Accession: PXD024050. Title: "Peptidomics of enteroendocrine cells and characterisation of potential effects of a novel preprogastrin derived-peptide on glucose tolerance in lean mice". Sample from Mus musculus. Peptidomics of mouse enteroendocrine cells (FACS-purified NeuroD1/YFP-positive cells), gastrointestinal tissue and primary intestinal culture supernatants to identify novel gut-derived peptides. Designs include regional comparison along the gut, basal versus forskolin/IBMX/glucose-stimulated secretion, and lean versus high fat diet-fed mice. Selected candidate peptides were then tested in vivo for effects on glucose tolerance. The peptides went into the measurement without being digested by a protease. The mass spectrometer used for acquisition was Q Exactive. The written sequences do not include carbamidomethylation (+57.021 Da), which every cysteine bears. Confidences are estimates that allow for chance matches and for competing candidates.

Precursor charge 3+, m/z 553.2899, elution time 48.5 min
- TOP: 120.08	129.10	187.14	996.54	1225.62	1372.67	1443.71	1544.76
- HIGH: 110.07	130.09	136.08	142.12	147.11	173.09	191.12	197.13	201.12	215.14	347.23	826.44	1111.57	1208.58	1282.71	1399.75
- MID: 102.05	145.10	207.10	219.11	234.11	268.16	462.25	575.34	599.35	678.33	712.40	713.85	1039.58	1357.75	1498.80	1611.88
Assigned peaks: 147.11: y1 +K; 347.23: y3 +SL; 462.25: y4 +D; 575.34: y5 +L; 712.40: y6 +H; 826.44: y7 +N; 996.54: y9 +GL; 1111.57: y10 +D; 1225.62: y11 +N; 1372.67: y12 +F; 1443.71: y13 +A; 1544.76: y14 +T; 215.14: b2 +IT; 129.10: y1-H2O; 130.09: y1-NH3; 1208.58: y11-NH3; 678.33: y12-NH3^2+; 713.85: y13-NH3^2+; 197.13: b2-H2O; 268.16: b3-H2O; 187.14: a2; 145.10: internal TA-CO; 173.09: internal TA; 191.12: internal AF-CO; 201.12: internal SL; 219.11: internal AF; 110.07: immonium H; 120.08: immonium F
Best hit: ITAFNDGLNHLDSLK
ID confidence: very strong
Modifications: none
Precursor error: +0.4 ppm
Explained intensity: 82%
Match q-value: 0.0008
Neutral mass: 1656.848 Da